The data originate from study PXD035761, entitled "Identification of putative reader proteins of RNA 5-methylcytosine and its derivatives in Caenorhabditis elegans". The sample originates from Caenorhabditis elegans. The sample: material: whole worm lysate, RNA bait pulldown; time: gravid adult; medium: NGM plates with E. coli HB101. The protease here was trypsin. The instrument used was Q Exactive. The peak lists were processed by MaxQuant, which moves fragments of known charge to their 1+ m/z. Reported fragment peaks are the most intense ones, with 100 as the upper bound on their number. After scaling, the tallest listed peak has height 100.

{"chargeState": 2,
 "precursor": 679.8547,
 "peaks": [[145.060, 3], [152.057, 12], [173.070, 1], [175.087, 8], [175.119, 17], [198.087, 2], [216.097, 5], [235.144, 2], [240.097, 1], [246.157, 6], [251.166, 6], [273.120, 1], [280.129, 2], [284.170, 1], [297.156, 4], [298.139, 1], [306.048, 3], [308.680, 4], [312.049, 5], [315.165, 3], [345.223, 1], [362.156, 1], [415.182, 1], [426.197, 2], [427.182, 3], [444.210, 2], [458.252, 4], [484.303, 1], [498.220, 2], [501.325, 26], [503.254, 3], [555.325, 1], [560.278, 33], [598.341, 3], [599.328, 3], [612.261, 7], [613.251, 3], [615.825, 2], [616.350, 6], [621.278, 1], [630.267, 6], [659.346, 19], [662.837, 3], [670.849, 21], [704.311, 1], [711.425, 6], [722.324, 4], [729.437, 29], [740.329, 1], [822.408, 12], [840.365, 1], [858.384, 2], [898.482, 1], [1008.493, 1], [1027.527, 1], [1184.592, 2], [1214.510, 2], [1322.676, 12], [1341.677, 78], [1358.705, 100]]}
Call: LNSEREEVLNR (very likely)
Chemical formula: C55H95N19O21 | Bonds covered: 4 of 10 | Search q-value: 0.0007 | From protein: LIM/homeobox protein lim-7 (lim-7, G5EC36) | Location: 332-342 | Measured neutral mass: 1357.695 Da
Marked peaks:
mz,ion
175.119,y(1)+
297.156,b(3)-H2O+
298.139,b(3)-NH3+
315.165,b(3)+
426.197,b(4)-H2O+
427.182,b(4)-NH3+
444.210,b(4)+
458.252,y(7)++
670.849,p-H2O++
858.384,b(7)+
898.482,y(7)-NH3+
1027.527,y(8)-NH3+
1184.592,b(10)+
1358.705,p+